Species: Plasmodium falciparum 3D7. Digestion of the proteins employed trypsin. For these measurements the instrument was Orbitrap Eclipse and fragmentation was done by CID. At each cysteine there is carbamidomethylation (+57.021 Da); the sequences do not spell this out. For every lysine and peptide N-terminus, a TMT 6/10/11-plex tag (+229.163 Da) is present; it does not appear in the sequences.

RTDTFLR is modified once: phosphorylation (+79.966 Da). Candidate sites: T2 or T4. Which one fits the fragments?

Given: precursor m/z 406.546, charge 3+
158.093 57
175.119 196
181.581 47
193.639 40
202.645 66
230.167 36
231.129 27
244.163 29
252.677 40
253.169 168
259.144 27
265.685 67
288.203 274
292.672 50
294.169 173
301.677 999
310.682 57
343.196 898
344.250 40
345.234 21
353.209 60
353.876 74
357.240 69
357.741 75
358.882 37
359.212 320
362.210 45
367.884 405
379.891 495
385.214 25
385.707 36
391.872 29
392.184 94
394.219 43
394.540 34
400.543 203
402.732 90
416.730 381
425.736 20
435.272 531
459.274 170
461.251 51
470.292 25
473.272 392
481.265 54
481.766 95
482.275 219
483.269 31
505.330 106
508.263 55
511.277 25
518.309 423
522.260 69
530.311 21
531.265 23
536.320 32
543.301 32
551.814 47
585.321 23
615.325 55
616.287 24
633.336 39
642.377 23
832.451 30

There is a fit between b2++ at 244.163, b3++ at 301.677 and y4+ at 616.287 and T4, and none between b2++ at 244.163, b3++ at 301.677 and y4+ at 616.287 and T2. The residue carrying it is T4: RTDT[Phospho]FLR.

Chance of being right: 99%
Fragment assignments: [(301.677, "b3++"), (343.196, "b4-H3PO4++"), (435.272, "y3+"), (518.309, "y4-H3PO4+"), (473.272, "b6-H3PO4++"), (416.730, "b5-H3PO4++"), (288.203, "y2+"), (400.543, "p-H2O+++"), (175.119, "y1+"), (392.184, "b4++"), (522.260, "b6++"), (158.093, "y1-NH3+"), (292.672, "b3-H2O++"), (193.639, "b1++"), (633.336, "y5-H3PO4+"), (832.451, "b5-H3PO4+"), (244.163, "b2++"), (470.292, "b2-NH3+"), (616.287, "y4+"), (585.321, "b3-NH3+")]